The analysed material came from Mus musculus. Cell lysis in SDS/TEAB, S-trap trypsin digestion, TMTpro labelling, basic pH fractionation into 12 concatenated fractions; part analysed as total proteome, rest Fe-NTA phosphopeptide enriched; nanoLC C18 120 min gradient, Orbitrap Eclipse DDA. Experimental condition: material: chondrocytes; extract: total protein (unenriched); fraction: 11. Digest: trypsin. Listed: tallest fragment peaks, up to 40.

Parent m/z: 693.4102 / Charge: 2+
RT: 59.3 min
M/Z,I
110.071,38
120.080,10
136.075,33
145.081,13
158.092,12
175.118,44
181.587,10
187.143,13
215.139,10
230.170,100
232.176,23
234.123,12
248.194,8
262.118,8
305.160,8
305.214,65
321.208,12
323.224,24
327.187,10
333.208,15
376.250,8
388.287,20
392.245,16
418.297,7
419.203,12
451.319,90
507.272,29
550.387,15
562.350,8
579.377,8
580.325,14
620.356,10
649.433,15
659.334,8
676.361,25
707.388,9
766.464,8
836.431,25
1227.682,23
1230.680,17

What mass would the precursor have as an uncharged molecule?
1384.806 Da; that is (m/z − 1.00728) times 2.

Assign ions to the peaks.
tag ion at 305.21; b1 at 392.25; y1 at 451.32; b2 at 507.27; y2 at 550.39; b3 at 620.36; b4 at 707.39; y4 at 766.46; b5 at 836.43

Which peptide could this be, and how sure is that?
1. (+304.21)-SDLSEVK(+304.21) (0.99)

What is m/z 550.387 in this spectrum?
m/z 550.387 is assigned as y2, that is, the last 2 residues (VK), charge 1+.

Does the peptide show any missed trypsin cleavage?
None.